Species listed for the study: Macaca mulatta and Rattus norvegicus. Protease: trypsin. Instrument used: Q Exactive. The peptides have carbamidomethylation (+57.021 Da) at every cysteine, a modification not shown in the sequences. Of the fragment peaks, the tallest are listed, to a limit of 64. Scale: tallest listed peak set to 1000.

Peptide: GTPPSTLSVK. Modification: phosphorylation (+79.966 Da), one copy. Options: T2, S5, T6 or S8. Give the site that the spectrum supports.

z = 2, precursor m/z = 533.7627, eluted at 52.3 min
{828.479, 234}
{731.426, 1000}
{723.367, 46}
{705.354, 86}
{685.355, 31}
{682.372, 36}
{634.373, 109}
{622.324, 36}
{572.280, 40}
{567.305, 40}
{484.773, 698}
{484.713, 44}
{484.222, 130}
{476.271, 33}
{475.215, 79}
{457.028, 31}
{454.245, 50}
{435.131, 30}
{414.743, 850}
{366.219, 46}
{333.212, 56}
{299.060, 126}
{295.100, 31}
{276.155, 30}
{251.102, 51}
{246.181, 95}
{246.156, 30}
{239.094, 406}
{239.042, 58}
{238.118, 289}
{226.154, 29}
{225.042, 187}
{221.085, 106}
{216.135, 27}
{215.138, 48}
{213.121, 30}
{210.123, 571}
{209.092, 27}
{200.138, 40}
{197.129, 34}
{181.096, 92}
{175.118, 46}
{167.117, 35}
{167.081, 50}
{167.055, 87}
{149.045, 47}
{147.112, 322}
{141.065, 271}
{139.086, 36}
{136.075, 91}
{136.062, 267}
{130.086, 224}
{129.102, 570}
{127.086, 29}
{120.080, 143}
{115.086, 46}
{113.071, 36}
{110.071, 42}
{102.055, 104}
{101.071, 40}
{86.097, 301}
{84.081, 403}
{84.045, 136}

GT[+79.9663]PPSTLSVK, modified at T2. A fit to y8++ at 414.743, y7 at 731.426 and y8 at 828.479 is obtained with T2 and not with S5. The site that agrees with y8++ at 414.743, y7 at 731.426 and y8 at 828.479 is T2 and not T6. Evidence: y8++ at 414.743, y7 at 731.426 and y8 at 828.479. Fits T2. Does not fit S8.

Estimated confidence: 99%
Marked peaks:
147.112 → y1 +K
246.181 → y2 +V
333.212 → y3 +S
634.373 → y6 +STL
731.426 → y7 +P
366.219 → y7++
828.479 → y8 +P
414.743 → y8++
239.042 → b2 +GT[+79.9663]
129.102 → y1-H2O
130.086 → y1-NH3
141.065 → b2-H3PO4
238.118 → b3-H3PO4
723.367 → b8-H3PO4
484.773 → parent-H3PO4++
197.129 → int(TL-H2O)
215.138 → int(TL)
84.081 → imm. K-NH3
86.097 → imm. L/I